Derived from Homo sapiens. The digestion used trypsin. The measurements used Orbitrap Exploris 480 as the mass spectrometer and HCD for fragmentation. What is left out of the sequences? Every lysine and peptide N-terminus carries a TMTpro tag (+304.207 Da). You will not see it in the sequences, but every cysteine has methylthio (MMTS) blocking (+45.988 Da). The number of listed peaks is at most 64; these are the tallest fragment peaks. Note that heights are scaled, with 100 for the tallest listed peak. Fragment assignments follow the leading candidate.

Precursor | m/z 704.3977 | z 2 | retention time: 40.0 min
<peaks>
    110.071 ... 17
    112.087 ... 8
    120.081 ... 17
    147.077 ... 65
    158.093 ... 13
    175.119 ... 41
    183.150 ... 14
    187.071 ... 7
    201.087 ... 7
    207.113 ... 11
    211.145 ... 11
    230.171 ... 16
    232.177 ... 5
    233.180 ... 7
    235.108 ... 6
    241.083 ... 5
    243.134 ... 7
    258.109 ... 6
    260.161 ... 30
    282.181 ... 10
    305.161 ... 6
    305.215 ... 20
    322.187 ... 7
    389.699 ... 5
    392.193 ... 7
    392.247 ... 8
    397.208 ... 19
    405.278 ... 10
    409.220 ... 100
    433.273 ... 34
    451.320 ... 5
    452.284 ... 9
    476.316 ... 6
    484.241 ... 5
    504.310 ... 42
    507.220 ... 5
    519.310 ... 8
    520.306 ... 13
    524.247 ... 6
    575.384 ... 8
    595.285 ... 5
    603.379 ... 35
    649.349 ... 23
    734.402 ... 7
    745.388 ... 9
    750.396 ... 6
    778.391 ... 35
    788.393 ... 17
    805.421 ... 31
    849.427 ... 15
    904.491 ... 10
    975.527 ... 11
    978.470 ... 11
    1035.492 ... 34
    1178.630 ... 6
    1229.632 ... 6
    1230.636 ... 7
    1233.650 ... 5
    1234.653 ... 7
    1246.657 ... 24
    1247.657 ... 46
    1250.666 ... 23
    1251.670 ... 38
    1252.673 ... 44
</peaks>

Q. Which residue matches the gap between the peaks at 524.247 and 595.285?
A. Difference 71.038, in line with alanine (A) (residue mass 71.037).

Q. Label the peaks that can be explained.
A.
y1 +R 175.119
y2 +F 322.187
y3 +S 409.220
y4 +D 524.247
y5 +A 595.285
y7 +PL 805.421
y8 +V 904.491
y9 +A 975.527
b1 +Q 433.273
b2 +A 504.310
b3 +V 603.379
y1-17 158.093
y2-17 305.161
y3-17 392.193
y4-17 507.220
y7-17 788.393
a1 405.278
a2 476.316
a3 575.384
PLA internal 282.181
PLAD internal 397.208
PLADS internal 484.241
R-17 immonium 112.087
F immonium 120.081
intact tag 305.215

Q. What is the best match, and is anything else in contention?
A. QAVPLADSFR (confidence 99%)

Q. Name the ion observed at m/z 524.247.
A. m/z 524.247: y4, the last 4 residues (DSFR), charge 1+.

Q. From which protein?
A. DNA repair nuclease/redox regulator APEX1 (APEX1, P27695), residues 245 to 254.

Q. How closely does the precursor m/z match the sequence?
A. Since the calculated m/z is 704.3994, the error works out to -2.4 ppm.